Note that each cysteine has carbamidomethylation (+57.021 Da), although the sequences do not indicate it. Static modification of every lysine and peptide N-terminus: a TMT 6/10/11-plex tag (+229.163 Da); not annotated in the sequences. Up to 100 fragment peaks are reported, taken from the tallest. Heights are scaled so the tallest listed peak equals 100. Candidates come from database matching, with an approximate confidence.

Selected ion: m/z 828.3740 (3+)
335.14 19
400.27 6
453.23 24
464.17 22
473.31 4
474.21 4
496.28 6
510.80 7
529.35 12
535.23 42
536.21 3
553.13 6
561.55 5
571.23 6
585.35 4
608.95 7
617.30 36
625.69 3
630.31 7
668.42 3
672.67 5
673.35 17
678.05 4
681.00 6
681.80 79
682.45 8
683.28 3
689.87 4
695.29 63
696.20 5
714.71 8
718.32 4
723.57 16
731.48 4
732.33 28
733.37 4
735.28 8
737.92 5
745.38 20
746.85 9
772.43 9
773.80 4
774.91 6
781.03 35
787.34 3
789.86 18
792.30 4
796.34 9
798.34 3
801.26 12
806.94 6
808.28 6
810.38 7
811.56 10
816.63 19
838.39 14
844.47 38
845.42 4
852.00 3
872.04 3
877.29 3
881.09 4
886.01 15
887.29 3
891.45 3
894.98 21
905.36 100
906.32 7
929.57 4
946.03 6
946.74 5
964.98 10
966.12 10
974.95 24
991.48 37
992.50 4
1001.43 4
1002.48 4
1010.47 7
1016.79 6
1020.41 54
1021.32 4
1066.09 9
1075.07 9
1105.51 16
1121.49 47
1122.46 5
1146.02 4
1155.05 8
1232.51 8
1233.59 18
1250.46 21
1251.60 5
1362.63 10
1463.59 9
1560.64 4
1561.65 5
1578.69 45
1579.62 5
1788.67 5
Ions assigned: y2 = 335.14, b2 = 400.27, y7++ = 453.23, y3 = 464.17, y8++ = 510.80, b3 = 529.35, y4 = 535.23, y4 13C = 536.21, b9++ = 617.30, y10++ = 625.69, b4 = 630.31, b10++ = 681.80, y11++ = 689.87, y5 = 695.29, y5 13C = 696.20, b11-H2O++ = 723.57, b11++ = 732.33, b5 = 745.38, y12++ = 746.85, b12-H2O++ = 781.03, b12++ = 789.86, y6 = 808.28, b13++ = 838.39, b6 = 844.47, b6 13C = 845.42, b14-H2O++ = 886.01, y7-H2O = 887.29, b14++ = 894.98, y7 = 905.36, y7 13C = 906.32, b15-H2O++ = 966.12, b15++ = 974.95, b7 = 991.48, b7 13C = 992.50, b16-H2O++ = 1001.43, b16++ = 1010.47, y8 = 1020.41, y8 13C = 1021.32, b17-H2O++ = 1066.09, b17++ = 1075.07, b8 = 1105.51, y9 = 1121.49, y9 13C = 1122.46, b18-H2O++ = 1146.02, b18++ = 1155.05, y10-H2O = 1232.51, b9 = 1233.59, y10 = 1250.46, y10 13C = 1251.60, b10 = 1362.63, b11 = 1463.59, b12-NH3 = 1561.65, b12 = 1578.69, b12 13C = 1579.62
Ranked matches:
  AVETDVM(+15.99)NQETDPLCAECR	near certain
Monoisotopic mass: 2482.0977 Da; Intensity explained: 79%; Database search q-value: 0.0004; Order not shown by the fragments: A1-V2

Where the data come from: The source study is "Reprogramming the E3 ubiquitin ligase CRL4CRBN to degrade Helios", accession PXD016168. Source organism: Homo sapiens. Sample conditions: run type: fraction series; strain: Jurkat; material: cells; health: T-cell acute lymphoblastic leukemia cell line; time: 4 hours; tmt channels: vehicle (DMSO) x3, ALV1 1 µM, ALV2 1 µM; fraction: 2. The peptides come from proteins digested with trypsin. Note that the data were acquired on Orbitrap Fusion Lumos with CID fragmentation. The fragment scans are low resolution (about ±0.5 m/z).